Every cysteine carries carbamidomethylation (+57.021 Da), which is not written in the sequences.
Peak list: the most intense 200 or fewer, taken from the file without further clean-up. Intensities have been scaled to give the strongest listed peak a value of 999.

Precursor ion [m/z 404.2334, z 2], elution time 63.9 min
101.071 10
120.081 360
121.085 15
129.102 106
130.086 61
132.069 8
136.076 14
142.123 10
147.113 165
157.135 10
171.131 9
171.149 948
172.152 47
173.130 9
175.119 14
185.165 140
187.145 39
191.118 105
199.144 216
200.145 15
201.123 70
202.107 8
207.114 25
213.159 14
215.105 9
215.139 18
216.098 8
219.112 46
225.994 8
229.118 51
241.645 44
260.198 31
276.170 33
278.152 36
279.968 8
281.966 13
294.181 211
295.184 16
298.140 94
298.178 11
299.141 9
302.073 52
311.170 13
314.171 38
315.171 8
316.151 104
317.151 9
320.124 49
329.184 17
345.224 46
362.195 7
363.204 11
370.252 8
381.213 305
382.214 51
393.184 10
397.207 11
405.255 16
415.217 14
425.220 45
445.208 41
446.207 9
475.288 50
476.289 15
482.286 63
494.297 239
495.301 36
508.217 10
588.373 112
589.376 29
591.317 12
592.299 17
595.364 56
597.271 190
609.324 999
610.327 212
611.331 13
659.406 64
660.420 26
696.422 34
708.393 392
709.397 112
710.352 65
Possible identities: {"VVDISFK": "very strong, 99%"}
Theoretical neutral mass: 806.4538 Da | Mass error: -1.9 ppm | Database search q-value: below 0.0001 | Organism: Liquorilactobacillus hordei
Annotated peaks: 147.113 is y_1 | 294.181 is y_2 | 381.213 is y_3 | 494.297 is y_4 | 609.324 is y_5 | 708.393 is y_6 | 199.144 is b_2 | 314.171 is b_3 | 129.102 is y_1-H2O | 130.086 is y_1-NH3 | 276.170 is y_2-H2O | 363.204 is y_3-H2O | 476.289 is y_4-H2O | 591.317 is y_5-H2O | 592.299 is y_5-NH3 | 171.149 is a_2 | 173.130 is int. IS-CO | 201.123 is int. IS | 215.105 is int. VD | 229.118 is int. DI | 298.140 is int. DIS-H2O | 316.151 is int. DIS | 415.217 is int. VDIS | 120.081 is immonium F | 121.085 is immonium F isotope | 172.152 is a_2 isotope | 200.145 is b_2 isotope | 295.184 is y_2 isotope | 299.141 is int. DIS-H2O isotope | 317.151 is int. DIS isotope | 382.214 is y_3 isotope | 495.301 is y_4 isotope | 610.327 is y_5 isotope | 611.331 is y_5 2nd isotope | 709.397 is y_6 isotope

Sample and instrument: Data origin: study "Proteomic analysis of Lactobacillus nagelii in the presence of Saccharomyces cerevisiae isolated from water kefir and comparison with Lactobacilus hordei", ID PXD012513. The sample: organism: Liquorilactobacillus hordei; strain: TMW 1.1822; material: whole culture cells; treatment: none (single culture); time: 10 hour; medium: water kefir medium. Proteins were subjected to digestion with trypsin. Peptides were fragmented with HCD and the spectra were recorded on Q Exactive HF.